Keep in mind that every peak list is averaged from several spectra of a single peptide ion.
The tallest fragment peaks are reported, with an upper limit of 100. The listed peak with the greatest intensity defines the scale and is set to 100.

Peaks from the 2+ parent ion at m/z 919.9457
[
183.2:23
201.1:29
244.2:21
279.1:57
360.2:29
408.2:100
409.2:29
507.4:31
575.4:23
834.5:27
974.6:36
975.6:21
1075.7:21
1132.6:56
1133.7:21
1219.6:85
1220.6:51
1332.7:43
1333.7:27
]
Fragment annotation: 575.4 -> y5, 974.6 -> y9, 1075.7 -> y10, 1132.6 -> y11, 1219.6 -> y12, 1332.7 -> y13, 279.1 -> b2, 408.2 -> b3, 507.4 -> b4, 409.2 -> b3+i, 975.6 -> y9+i, 1133.7 -> y11+i, 1220.6 -> y12+i, 1333.7 -> y13+i
Shortlist:
* FMEVISGTGDINADIEK (99%)
PTMs: none; Molecular formula: C79H127N19O29S; Share of listed intensity explained: 82%; Bond coverage: 8 of 16; Residues the ladder does not order: F1-M2, G9-N12, A13-K17

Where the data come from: The biological material was derived from Zea mays. Which fragmentation method? HCD. Expect fragment mass errors of up to 0.5 m/z.